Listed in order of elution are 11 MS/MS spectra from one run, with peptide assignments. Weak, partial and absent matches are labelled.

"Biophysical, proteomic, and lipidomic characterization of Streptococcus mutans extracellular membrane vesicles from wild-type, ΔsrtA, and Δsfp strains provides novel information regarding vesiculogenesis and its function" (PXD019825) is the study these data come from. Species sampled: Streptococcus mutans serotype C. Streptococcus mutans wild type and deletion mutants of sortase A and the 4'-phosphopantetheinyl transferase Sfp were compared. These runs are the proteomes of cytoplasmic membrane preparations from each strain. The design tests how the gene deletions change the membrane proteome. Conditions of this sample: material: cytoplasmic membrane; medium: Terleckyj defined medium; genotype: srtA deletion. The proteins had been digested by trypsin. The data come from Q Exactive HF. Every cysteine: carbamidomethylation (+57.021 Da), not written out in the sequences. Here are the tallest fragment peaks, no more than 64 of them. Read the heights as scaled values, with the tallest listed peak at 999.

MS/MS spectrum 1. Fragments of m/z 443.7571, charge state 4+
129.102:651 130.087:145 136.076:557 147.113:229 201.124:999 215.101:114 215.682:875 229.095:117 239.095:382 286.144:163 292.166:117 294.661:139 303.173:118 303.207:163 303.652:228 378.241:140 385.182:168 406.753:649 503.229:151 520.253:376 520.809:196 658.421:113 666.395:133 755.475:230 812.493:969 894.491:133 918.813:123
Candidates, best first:
1. YKNNIVDLGPNLKGVK: very strong
Taxon: Streptococcus mutans
Residues whose order the peaks leave open: Y1-K2, I5-V6, D7-L8, N11-K13, G14-V15
Matched peaks: 147.113 [y1+] | 303.207 [y3+] | 658.421 [y6+] | 755.475 [y7+] | 378.241 [y7++] | 812.493 [y8+] | 406.753 [y8++] | 520.809 [y10++] | 292.166 [b2+] | 520.253 [b4+] | 129.102 [y1-H2O+] | 130.087 [y1-NH3+] | 503.229 [b4-NH3+] | 215.101 [VD internal] | 229.095 [NN internal] | 136.076 [immonium Y]

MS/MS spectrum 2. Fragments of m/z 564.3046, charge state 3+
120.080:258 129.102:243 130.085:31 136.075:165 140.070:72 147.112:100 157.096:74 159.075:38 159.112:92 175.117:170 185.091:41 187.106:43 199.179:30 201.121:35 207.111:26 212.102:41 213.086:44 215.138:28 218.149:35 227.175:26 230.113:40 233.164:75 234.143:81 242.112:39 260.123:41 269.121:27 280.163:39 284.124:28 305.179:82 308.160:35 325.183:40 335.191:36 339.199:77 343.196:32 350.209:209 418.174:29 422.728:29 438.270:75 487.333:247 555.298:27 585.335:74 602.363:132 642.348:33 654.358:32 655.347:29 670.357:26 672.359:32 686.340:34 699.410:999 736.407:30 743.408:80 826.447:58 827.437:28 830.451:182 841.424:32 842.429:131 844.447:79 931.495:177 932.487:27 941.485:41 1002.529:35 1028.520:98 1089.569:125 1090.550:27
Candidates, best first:
1. (-17.03)-QTLLFSATM(+15.99)PDAIKR: strong
Taxon: Streptococcus mutans
Residues whose order the peaks leave open: Q1-T2, L3-M9, A12-K14
Matched peaks: 175.117 [y1+] | 487.333 [y4+] | 602.363 [y5+] | 699.410 [y6+] | 350.209 [y6++] | 213.086 [b2+] | 585.335 [y5-NH3+] | 308.160 [b3-H2O+] | 655.347 [b6-H2O+] | 185.091 [a2+] | 159.075 [SA internal] | 199.179 [LL-CO internal] | 215.138 [TL internal] | 227.175 [LL internal] | 242.112 [SAT-H2O internal] | 260.123 [SAT internal] | 284.124 [PDA internal] | 120.080 [immonium F]

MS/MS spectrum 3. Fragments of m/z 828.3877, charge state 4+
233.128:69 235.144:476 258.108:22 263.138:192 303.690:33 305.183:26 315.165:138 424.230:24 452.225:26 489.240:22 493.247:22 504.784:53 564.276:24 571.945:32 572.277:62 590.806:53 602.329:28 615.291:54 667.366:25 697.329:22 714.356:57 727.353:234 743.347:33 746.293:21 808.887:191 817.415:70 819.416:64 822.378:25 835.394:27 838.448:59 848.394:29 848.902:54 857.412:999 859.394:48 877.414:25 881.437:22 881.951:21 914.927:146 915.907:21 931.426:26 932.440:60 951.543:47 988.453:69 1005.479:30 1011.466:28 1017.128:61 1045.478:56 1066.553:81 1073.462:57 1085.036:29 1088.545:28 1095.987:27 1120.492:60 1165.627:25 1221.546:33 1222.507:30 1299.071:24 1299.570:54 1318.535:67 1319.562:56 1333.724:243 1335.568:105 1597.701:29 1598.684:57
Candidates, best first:
1. YVLSNHYQDTNFDPYGSEGDRLSQTTFR: strong
Taxon: Streptococcus mutans
Residues whose order the peaks leave open: Y1-V2, L3-H6, G16-E18, G19-D20, R21-R28
Matched peaks: 504.784 [y8++] | 590.806 [y10++] | 727.353 [y13++] | 808.887 [y14++] | 857.412 [y15++] | 571.945 [y15+++] | 914.927 [y16++] | 988.453 [y17++] | 1045.478 [y18++] | 697.329 [y18+++] | 1095.987 [y19++] | 1299.071 [y22++] | 263.138 [b2+] | 714.356 [b6+] | 877.414 [b7+] | 1005.479 [b8+] | 1120.492 [b9+] | 1221.546 [b10+] | 1597.701 [b13+] | 848.394 [y15-H2O++] | 848.902 [y15-NH3++] | 859.394 [b7-H2O+] | 235.144 [a2+] | 315.165 [LSN internal] | 452.225 [LSNH internal] | 572.277 [y15+++ iso1] | 1299.570 [y22++ iso1]

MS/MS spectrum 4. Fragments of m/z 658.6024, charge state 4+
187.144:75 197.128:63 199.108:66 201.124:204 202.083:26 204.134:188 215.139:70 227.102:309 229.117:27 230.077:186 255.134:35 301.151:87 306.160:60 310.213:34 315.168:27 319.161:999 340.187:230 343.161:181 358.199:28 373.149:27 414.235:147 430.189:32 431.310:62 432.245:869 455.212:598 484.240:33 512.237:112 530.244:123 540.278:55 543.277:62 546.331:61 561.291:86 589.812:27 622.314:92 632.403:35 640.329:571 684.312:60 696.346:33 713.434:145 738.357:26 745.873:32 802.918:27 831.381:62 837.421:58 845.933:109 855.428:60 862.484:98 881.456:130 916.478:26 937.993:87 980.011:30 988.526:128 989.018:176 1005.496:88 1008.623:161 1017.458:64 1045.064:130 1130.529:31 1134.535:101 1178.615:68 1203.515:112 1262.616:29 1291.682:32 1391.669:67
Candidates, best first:
1. MLLQVHDEIVLEVPNAELEAIQK: weak
Matched peaks: 837.421 [b7+] | 540.278 [b9++] | 1178.615 [b10+] | 589.812 [b10++]

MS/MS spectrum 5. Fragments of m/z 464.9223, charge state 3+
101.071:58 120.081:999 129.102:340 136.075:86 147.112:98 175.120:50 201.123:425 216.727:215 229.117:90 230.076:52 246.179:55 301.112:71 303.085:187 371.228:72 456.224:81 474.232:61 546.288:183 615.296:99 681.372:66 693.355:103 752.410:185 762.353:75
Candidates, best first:
1. QLMTILFDNAVK: strong
Taxon: Streptococcus mutans
Residues whose order the peaks leave open: Q1-T4, D8-A10
Matched peaks: 147.112 [y1+] | 246.179 [y2+] | 546.288 [y5+] | 693.355 [y6+] | 474.232 [b4+] | 129.102 [y1-H2O+] | 456.224 [b4-H2O+] | 101.071 [a1+] | 230.076 [DN internal] | 301.112 [DNA internal] | 120.081 [immonium F]

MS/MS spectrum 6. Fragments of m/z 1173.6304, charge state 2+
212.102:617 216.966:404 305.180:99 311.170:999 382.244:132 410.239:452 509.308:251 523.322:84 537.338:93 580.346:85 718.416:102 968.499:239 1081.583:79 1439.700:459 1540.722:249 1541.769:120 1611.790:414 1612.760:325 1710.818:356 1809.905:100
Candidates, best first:
1. ILPNVVVATGADDISYSNVIASK: strong
Taxon: Streptococcus mutans
Residues whose order the peaks leave open: I1-V5, G10-D13, S15-Y16, S17-I20, A21-K23
Matched peaks: 305.180 [y3+] | 718.416 [y7+] | 968.499 [y9+] | 1081.583 [y10+] | 1439.700 [y14+] | 1540.722 [y15+] | 1611.790 [y16+] | 1710.818 [y17+] | 1809.905 [y18+] | 537.338 [b5+] | 311.170 [PNV internal] | 410.239 [PNVV internal] | 509.308 [PNVVV internal] | 580.346 [PNVVVA internal]

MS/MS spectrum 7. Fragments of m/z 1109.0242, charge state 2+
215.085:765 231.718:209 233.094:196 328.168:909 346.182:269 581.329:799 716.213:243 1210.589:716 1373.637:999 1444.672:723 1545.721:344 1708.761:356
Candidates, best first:
1. MTLYYTAYDDNATISTFVK: strong
Taxon: Streptococcus mutans
Residues whose order the peaks leave open: M1-T2, D9-I14, S15-K19
Matched peaks: 581.329 [y5+] | 1210.589 [y11+] | 1373.637 [y12+] | 1444.672 [y13+] | 1545.721 [y14+] | 233.094 [b2+] | 346.182 [b3+] | 215.085 [b2-H2O+] | 328.168 [b3-H2O+]

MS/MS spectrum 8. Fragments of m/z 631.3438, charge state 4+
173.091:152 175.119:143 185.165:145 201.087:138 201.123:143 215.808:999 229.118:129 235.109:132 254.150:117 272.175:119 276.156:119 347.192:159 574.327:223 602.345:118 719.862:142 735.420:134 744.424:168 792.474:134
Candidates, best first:
1. EAVLDSSTHIVRLEVEAAAALAEK: strong
Taxon: Streptococcus mutans
Residues whose order the peaks leave open: E1-A2, V3-I10, V11-E16, A19-L21, E23-K24
Matched peaks: 276.156 [y2+] | 347.192 [y3+] | 602.345 [y6+] | 744.424 [y8+] | 735.420 [y14++] | 201.087 [b2+] | 173.091 [a2+]

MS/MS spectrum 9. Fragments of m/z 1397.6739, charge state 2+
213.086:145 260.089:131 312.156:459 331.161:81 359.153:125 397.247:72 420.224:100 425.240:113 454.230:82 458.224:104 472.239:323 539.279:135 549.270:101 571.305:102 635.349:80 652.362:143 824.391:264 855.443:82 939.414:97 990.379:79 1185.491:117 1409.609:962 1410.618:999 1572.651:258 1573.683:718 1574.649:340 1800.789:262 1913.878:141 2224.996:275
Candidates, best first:
1. VLSGDVPDVINIYPQNMDFQEWSK: strong
Taxon: Streptococcus mutans
Residues whose order the peaks leave open: V1-D5, P7-I12, P14-M17, F19-Q20, W22-K24
Matched peaks: 420.224 [y3+] | 549.270 [y4+] | 824.391 [y6+] | 939.414 [y7+] | 1409.609 [y11+] | 1572.651 [y12+] | 472.239 [b5+] | 571.305 [b6+] | 454.230 [b5-H2O+] | 260.089 [SGD internal] | 312.156 [DVP internal] | 359.153 [SGDV internal] | 425.240 [PDVI internal] | 539.279 [PDVIN internal] | 652.362 [PDVINI internal] | 1410.618 [y11+ iso1]

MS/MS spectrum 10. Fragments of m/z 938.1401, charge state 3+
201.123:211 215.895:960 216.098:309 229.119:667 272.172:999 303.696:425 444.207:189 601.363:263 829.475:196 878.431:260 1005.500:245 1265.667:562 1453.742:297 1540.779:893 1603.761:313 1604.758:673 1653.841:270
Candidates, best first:
1. VETNVETGETVISGMGELHLDVLVDR: strong
Taxon: Streptococcus mutans
Residues whose order the peaks leave open: V1-E2, T3-N4, V5-V11, G14-M15, E17-H19, L20-D21, V22-R26
Matched peaks: 601.363 [y5+] | 829.475 [y7+] | 1265.667 [y11+] | 1453.742 [y13+] | 1540.779 [y14+] | 1653.841 [y15+] | 229.119 [b2+] | 444.207 [b4+] | 1604.758 [b16+] | 201.123 [a2+] | 216.098 [TN internal]

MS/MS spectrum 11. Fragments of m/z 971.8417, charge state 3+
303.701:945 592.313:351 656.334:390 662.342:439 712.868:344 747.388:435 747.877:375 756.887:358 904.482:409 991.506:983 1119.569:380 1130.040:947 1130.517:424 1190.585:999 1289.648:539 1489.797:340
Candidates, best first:
1. KEALEFDLVHELSIVAQSIEASLSER: strong
Taxon: Streptococcus mutans
Residues whose order the peaks leave open: K1-E11, S13-I14, I19-E20, A21-R26
Matched peaks: 662.342 [y6+] | 904.482 [y8+] | 991.506 [y9+] | 1119.569 [y10+] | 1190.585 [y11+] | 1289.648 [y12+] | 1489.797 [y14+] | 656.334 [b11++] | 712.868 [b12++] | 747.388 [b13-H2O++] | 747.877 [b13-NH3++]